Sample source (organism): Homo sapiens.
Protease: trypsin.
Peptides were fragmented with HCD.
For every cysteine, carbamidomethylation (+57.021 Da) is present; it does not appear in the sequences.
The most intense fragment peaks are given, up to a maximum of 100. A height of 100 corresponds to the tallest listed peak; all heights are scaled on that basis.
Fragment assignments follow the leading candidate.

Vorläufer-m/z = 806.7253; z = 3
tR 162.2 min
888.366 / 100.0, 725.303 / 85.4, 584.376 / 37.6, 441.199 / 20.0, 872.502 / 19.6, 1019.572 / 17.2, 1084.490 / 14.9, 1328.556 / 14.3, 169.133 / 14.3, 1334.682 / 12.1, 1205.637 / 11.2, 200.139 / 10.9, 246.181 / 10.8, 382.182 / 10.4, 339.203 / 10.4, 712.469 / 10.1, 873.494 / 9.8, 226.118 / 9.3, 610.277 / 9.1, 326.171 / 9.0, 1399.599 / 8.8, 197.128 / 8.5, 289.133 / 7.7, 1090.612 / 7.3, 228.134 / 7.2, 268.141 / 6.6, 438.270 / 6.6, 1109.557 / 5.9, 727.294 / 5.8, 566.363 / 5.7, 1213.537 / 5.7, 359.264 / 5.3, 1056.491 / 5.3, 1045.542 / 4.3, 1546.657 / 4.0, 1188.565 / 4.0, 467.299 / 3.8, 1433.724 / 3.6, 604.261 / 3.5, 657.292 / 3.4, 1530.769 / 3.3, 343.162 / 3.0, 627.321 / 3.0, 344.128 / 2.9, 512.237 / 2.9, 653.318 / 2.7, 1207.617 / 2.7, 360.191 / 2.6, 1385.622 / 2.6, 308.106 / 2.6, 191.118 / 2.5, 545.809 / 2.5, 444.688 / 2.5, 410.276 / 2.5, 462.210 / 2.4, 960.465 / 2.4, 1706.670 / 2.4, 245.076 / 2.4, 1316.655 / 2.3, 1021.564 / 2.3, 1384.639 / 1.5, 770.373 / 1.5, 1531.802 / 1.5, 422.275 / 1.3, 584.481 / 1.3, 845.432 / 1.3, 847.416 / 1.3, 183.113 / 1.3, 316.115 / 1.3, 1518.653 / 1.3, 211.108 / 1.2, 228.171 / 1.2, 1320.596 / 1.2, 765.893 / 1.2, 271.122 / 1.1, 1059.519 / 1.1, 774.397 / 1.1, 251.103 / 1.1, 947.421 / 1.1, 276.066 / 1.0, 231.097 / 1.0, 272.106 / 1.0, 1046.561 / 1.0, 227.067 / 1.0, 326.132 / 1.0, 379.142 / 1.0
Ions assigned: 169.133: internal PV-CO, 197.128: internal PV, 226.118: internal PQ, 227.067: internal ED-H2O, 228.171: y2-H2O, 245.076: internal ED, 246.181: y2, 268.141: b2, 289.133: internal CK, 308.106: internal FC, 316.115: internal EDA, 326.171: internal PVE, 339.203: internal PQL, 344.128: internal PMD, 359.264: y3, 360.191: internal YPV, 379.142: internal AFC, 382.182: b3, 438.270: internal PQLV, 441.199: internal PVED, 444.688: b7(2+), 462.210: b4-NH3, 467.299: internal KPQL, 512.237: internal PVEDA, 545.809: y9(2+), 584.376: y5, 610.277: b5, 712.469: y6, 725.303: b6, 765.893: y13(2+), 872.502: y7, 888.366: b7, 1019.572: y8, 1056.491: a9, 1084.490: b9, 1090.612: y9, 1205.637: y10, 1213.537: b10, 1316.655: y11-H2O, 1328.556: b11, 1334.682: y11, 1399.599: b12, 1433.724: y12, 1546.657: b13, 1706.670: b14
Call: (pyro)-QRNPMDYPVEDAFCKPQLVK
Confidence: very high
Modifications: cyclisation to pyroglutamate on the N-terminus | Mass error: +1.4 ppm | Matched intensity: 82% | Protein match: Retinoic acid-induced protein 3 (GPRC5A, Q8NFJ5) | Protein's organism: Homo sapiens